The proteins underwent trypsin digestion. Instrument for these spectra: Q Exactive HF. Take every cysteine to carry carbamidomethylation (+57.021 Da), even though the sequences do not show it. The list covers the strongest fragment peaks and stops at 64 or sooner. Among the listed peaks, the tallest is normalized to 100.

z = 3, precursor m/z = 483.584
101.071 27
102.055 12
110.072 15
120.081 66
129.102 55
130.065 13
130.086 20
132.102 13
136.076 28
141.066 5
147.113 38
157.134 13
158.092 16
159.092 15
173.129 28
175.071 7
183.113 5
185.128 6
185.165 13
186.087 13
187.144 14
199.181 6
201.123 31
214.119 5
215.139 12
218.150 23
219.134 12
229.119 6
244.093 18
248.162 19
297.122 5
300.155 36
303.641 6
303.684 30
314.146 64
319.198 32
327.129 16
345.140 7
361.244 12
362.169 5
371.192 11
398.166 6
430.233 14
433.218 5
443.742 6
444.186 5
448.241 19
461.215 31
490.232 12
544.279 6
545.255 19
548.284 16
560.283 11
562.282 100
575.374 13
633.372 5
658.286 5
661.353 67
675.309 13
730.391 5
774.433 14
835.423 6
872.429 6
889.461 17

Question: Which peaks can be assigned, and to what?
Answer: 147.113 y1 +K, 218.150 y2 +A, 319.198 y3 +T, 448.241 y4 +E, 562.282 y5 +N, 661.353 y6 +V, 774.433 y7 +L, 889.461 y8 +D, 186.087 b2 +NA, 314.146 b3 +Q, 461.215 b4 +F, 560.283 b5 +V, 675.309 b6 +D, 129.102 y1-H2O, 130.086 y1-NH3, 201.123 y2-NH3, 430.233 y4-H2O, 545.255 y5-NH3, 872.429 y8-NH3, 297.122 b3-NH3, 444.186 b4-NH3, 658.286 b6-NH3, 158.092 a2, 433.218 a4, 214.119 int VN, 229.119 int DL, 244.093 int NE, 327.129 int NET-H2O, 345.140 int NET, 362.169 int FVD, 490.232 int QFVD, 101.071 immonium Q, 102.055 immonium E, 120.081 immonium F

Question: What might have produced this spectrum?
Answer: {"NAQFVDLVNETAK": "99%"}

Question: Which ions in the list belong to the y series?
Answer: y1, y2, y3, y4, y5, y6, y7 and y8.